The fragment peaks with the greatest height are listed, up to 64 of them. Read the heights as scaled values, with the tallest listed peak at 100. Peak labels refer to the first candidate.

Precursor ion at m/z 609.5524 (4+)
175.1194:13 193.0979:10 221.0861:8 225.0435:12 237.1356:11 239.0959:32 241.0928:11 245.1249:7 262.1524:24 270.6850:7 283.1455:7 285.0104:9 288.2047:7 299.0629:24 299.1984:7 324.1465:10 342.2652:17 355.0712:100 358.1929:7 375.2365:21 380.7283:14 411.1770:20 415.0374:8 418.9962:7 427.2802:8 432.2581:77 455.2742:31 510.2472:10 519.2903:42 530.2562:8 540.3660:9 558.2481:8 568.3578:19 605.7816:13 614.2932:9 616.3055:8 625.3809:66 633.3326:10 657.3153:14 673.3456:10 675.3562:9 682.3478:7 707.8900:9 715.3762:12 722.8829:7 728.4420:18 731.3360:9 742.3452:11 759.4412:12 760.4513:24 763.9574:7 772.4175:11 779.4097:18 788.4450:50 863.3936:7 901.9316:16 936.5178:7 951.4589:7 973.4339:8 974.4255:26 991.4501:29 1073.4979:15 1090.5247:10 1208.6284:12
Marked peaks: 175.1194 y1, 262.1524 y2, 375.2365 y3, 432.2581 y4, 519.2903 y5, 633.3326 y6, 863.3936 y8, 991.4501 y10, 1090.5247 y11, 614.2932 y12(2+), 455.2742 b4, 568.3578 b5, 625.3809 b6, 788.4450 b7, 1208.6284 b10, 673.3456 b11(2+), 722.8829 b12(2+), 901.9316 b16(2+), 245.1249 y2-17, 616.3055 y6-17, 731.3360 y7-17, 973.4339 y10-18, 974.4255 y10-17, 1073.4979 y11-17, 605.7816 y12-17(2+), 427.2802 a4, 540.3660 a5, 760.4513 a7, 237.1356 int HV, 324.1465 int WH, 411.1770 int SWH, 510.2472 int SWHV, 558.2481 int FSWH
Possible sequences:
1) QRGLLGYFSWHVGADDNSGLSR 98%
PTMs: none
Molecular formula: C107H159N33O33
Theoretical neutral mass: 2434.1778 Da
Precursor mass error: +1.1 ppm
Explained intensity: 59%
Bond coverage: 14 of 21
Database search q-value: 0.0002
Measured neutral mass: 2434.180 Da

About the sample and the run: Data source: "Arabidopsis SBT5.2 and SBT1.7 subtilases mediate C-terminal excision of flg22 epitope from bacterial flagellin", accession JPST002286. Conditions of this sample: organism: Arabidopsis thaliana; strain: Columbia; material: submerged culture medium; genotype: wild type; medium: B5 liquid medium with 1% sucrose; extract: Lys-C/trypsin digest. For digestion, trypsin was used. Instrument and fragmentation method: Q Exactive, HCD.